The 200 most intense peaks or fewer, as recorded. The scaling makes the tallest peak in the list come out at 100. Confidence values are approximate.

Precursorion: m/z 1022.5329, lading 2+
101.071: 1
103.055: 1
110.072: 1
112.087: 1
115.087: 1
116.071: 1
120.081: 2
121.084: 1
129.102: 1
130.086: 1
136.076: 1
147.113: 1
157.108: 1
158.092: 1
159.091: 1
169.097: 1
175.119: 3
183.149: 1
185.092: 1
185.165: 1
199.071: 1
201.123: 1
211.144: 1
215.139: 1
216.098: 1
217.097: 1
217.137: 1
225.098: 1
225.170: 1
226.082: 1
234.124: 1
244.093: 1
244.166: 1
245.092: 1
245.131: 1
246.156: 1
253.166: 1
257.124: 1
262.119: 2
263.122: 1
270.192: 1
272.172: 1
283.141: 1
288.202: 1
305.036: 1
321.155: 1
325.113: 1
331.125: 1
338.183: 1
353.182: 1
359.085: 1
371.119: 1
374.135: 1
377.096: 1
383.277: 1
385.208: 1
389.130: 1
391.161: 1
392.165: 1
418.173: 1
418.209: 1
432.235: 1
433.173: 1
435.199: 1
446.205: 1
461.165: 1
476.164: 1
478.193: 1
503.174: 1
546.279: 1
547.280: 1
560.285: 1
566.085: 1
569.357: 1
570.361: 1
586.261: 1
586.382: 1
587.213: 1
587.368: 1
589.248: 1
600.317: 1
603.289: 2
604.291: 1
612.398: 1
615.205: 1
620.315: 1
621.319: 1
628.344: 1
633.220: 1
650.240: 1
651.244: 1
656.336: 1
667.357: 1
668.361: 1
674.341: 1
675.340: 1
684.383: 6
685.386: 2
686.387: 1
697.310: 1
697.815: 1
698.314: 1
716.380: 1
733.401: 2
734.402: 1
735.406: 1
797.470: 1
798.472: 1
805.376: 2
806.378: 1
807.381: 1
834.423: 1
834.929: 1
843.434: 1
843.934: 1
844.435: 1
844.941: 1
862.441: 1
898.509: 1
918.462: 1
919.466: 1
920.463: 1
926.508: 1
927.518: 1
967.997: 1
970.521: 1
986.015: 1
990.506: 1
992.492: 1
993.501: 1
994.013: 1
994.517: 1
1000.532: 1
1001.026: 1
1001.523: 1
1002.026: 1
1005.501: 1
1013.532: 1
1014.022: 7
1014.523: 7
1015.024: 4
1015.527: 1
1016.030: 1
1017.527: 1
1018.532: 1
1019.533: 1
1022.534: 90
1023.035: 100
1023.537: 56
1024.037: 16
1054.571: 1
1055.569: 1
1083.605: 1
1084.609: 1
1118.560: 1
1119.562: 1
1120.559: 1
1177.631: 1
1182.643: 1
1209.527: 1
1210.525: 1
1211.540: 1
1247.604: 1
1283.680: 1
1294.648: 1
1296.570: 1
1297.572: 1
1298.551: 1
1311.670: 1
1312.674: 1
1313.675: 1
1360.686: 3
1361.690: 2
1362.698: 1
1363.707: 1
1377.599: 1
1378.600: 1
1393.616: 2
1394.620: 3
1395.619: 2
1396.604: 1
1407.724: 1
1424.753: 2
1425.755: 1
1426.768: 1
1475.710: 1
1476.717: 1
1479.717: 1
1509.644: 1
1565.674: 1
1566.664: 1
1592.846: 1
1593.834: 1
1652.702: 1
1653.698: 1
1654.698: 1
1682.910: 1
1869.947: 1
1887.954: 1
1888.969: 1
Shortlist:
  RLLWDLEQQELPANYR | firm
Modified residues: none
Monoisotopic mass: 2043.0538 Da
Share of listed intensity explained: 87%
Protein: Ras-interacting protein 1 (RASIP1, Q5U651)
Protein's organism: Homo sapiens
Order not shown by the fragments: P12-A13
Annotation:
101.071  immonium Q
112.087  immonium R-NH3
136.076  immonium Y
157.108  y1-H2O
158.092  y1-NH3
159.091  immonium W
169.097  PA internal
175.119  y1
183.149  LP-CO internal
211.144  LP internal
253.166  b2-NH3
257.124  QQ internal
270.192  b2
283.141  PAN internal
321.155  y2-NH3
338.183  y2
383.277  b3
435.199  y3-NH3
446.205  PANY internal
569.357  b4
570.361  b4 iso1
603.289  y5-NH3
604.291  y5-NH3 iso1
620.315  y5
621.319  y5 iso1
656.336  b10^2
667.357  b5-NH3
668.361  b5-NH3 iso1
684.383  b5
685.386  b5 iso1
686.387  b5 iso2
716.380  y6-NH3
733.401  y6
734.402  y6 iso1
735.406  y6 iso2
797.470  b6
798.472  b6 iso1
862.441  y7
898.509  a7
926.508  b7
927.518  b7 iso1
990.506  y8
1013.532  prec-H2O^2
1014.022  prec-NH3^2
1014.523  prec-NH3^2 iso1
1015.024  prec-NH3^2 iso2
1015.527  prec-NH3^2 iso3
1022.534  prec^2
1023.035  prec^2 iso1
1023.537  prec^2 iso2
1024.037  prec^2 iso3
1054.571  b8
1055.569  b8 iso1
1118.560  y9
1119.562  y9 iso1
1120.559  y9 iso2
1247.604  y10
1283.680  a10
1294.648  b10-NH3
1311.670  b10
1312.674  b10 iso1
1313.675  b10 iso2
1360.686  y11
1361.690  y11 iso1
1362.698  y11 iso2
1363.707  y11 iso3
1407.724  b11-NH3
1424.753  b11
1425.755  b11 iso1
1426.768  b11 iso2
1475.710  y12
1476.717  y12 iso1
1592.846  b13
1869.947  b15
1887.954  y15
1888.969  y15 iso1

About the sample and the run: The material is from Homo sapiens. The sample: material: kidney tissue; method: LC-MS/MS, Q Exactive HF. Protein cleavage by trypsin. Peptide fragmentation: HCD.